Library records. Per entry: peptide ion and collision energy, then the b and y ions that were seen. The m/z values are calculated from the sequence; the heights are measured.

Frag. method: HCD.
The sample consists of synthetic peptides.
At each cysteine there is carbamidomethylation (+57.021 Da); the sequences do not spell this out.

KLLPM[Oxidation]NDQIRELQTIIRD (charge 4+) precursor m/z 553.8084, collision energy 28
134.045 45.9 (y(1))
242.186 18.9 (b(2))
258.661 8.1 (y(4)(2+))
290.146 10.8 (y(2))
300.183 10.8 (b(5)(2+))
309.184 5.4 (y(5)(2+))
355.270 75.7 (b(3))
403.230 97.3 (y(3))
414.718 8.1 (b(7)(2+))
452.323 16.2 (b(4))
478.747 5.4 (b(8)(2+))
516.314 48.7 (y(4))
535.289 13.5 (b(9)(2+))
572.328 18.9 (y(9)(2+))
599.359 10.8 (b(5))
617.362 100.0 (y(5))
619.988 75.7 (y(15)(3+))
628.870 40.6 (y(10)(2+))
657.682 8.1 (y(16)(3+))
677.861 35.1 (b(11)(2+))
692.899 45.9 (y(11)(2+))
695.377 8.1 (y(17)(3+))
713.401 13.5 (b(6))
734.403 56.7 (b(12)(2+))
745.420 16.2 (y(6))
750.412 18.9 (y(12)(2+))
798.432 35.1 (b(13)(2+))
807.434 24.3 (y(13)(2+))
828.428 5.4 (b(7))
848.956 29.7 (b(14)(2+))

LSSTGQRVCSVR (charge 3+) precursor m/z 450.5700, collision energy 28
175.119 4.0 (y(1))
201.123 9.0 (b(2))
452.743 3.0 (y(7)(2+))
481.253 17.0 (y(8)(2+))
521.250 1.0 (y(4))
531.777 16.0 (y(9)(2+))
575.293 81.0 (y(10)(2+))
618.809 100.0 (y(11)(2+))

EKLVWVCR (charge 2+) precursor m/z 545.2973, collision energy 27
175.119 4.0 (y(1))
258.145 15.0 (b(2))
335.150 9.0 (y(2))
371.229 30.0 (b(3))
434.218 23.0 (y(3))
470.297 14.0 (b(4))
480.776 15.0 (y(7)(2+))
620.297 100.0 (y(4))
656.377 2.0 (b(5))
719.366 67.0 (y(5))
832.450 79.0 (y(6))

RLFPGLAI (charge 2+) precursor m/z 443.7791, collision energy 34
132.102 54.0 (y(1))
203.139 35.0 (y(2))
257.660 1.0 (b(4)(2+))
270.192 3.0 (b(2))
286.171 1.0 (b(5)(2+))
417.261 14.0 (b(3))
470.297 1.0 (y(5))
514.314 2.0 (b(4))
571.335 95.0 (b(5))
684.419 100.0 (b(6))
755.456 49.0 (b(7))